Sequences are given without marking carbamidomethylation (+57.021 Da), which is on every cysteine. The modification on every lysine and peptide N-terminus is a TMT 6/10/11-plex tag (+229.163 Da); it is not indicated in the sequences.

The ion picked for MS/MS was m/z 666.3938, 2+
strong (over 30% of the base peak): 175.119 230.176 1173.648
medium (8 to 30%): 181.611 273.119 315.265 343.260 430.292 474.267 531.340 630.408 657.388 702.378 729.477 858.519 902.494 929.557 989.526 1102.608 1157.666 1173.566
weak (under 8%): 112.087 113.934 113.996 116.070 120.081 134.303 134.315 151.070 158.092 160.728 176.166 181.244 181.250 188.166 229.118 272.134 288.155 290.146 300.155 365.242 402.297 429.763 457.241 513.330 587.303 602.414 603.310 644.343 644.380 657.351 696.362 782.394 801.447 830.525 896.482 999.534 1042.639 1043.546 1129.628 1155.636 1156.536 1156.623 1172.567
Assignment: LSTVVEAIDR - 99%
Mods: only the fixed ones
Precursor error: +5.3 ppm
Bonds covered: 9 of 9
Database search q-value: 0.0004
Species: Escherichia coli
Precursor neutral mass: 1330.773 Da
Order not shown by the fragments: none
Peak assignments:
| m/z | ion |
|---|---|
| 112.087 | imm(R-NH3) |
| 158.092 | y(1)-NH3 |
| 175.119 | y(1) |
| 229.118 | internal VE |
| 272.134 | y(2)-H2O |
| 273.119 | y(2)-NH3 |
| 288.155 | internal STV |
| 290.146 | y(2) |
| 300.155 | internal VEA |
| 315.265 | a(1) |
| 343.260 | b(1) |
| 402.297 | a(2) |
| 430.292 | b(2) |
| 457.241 | y(4)-NH3 |
| 474.267 | y(4) |
| 513.330 | b(3)-H2O |
| 531.340 | b(3) |
| 603.310 | y(5) |
| 630.408 | b(4) |
| 657.388 | parent-H2O²⁺ |
| 702.378 | y(6) |
| 729.477 | b(5) |
| 801.447 | y(7) |
| 830.525 | a(6) |
| 858.519 | b(6) |
| 902.494 | y(8) |
| 929.557 | b(7) |
| 989.526 | y(9) |
| 1042.639 | b(8) |
| 1157.666 | b(9) |

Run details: Taxon: Escherichia coli. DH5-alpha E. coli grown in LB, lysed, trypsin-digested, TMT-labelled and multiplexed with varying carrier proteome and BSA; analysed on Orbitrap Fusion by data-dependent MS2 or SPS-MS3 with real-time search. Recorded for this sample: strain: DH5-alpha; material: cell lysate digest; medium: LB broth. Proteolysis: trypsin. Mass spectrometer Orbitrap Fusion, fragmentation HCD.